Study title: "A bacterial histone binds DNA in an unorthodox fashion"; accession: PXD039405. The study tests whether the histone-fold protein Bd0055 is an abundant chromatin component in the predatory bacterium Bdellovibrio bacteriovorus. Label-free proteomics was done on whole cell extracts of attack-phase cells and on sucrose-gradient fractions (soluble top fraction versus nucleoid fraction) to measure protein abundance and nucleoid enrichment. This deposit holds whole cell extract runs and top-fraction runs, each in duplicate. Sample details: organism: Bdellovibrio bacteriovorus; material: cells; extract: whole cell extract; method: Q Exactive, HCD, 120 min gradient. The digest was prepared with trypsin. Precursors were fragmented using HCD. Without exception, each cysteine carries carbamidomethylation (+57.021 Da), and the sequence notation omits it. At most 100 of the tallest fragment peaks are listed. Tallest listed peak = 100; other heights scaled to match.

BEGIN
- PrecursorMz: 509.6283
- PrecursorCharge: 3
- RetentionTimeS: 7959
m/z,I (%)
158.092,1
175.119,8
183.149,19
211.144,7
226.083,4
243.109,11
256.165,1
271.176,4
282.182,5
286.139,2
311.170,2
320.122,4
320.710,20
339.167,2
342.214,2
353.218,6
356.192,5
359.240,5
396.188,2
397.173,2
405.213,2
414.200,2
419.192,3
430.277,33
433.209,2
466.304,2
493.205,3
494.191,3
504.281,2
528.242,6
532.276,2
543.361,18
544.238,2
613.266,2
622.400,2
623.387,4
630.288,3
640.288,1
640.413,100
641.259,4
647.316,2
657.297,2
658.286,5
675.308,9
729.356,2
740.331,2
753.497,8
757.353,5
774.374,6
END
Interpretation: NQLGDFVLPIAAIR - confident, 99%
Monoisotopic mass: 1525.8617 Da | Mass error: +0.9 ppm | Backbone bonds with an ion: 10 of 13 | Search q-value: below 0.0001 | From protein: AMP nucleosidase (amn, Q6MNL5) | Organism: Bdellovibrio bacteriovorus | Order taken from the database: N1-Q2, G4-D5, A12-I13
Fragment annotation: [(158.09, "y1-NH3"), (175.12, "y1"), (183.15, "int. LP-CO"), (211.14, "int. LP"), (226.08, "b2-NH3"), (243.11, "b2"), (256.17, "int. IAA"), (271.18, "y2-NH3"), (282.18, "int. PIA"), (286.14, "int. LGD"), (320.12, "int. GDF"), (320.71, "y6 2+"), (339.17, "b3-NH3"), (342.21, "y3-NH3"), (353.22, "int. PIAA"), (356.19, "b3"), (359.24, "y3"), (396.19, "b4-NH3"), (414.20, "int. QLGD"), (419.19, "int. GDFV"), (430.28, "y4"), (433.21, "int. LGDF"), (466.30, "int. PIAAI"), (528.24, "b5"), (543.36, "y5"), (623.39, "y6-NH3"), (640.41, "y6"), (647.32, "a6"), (657.30, "b6-H2O"), (658.29, "b6-NH3"), (675.31, "b6"), (753.50, "y7"), (757.35, "b7-NH3"), (774.37, "b7")]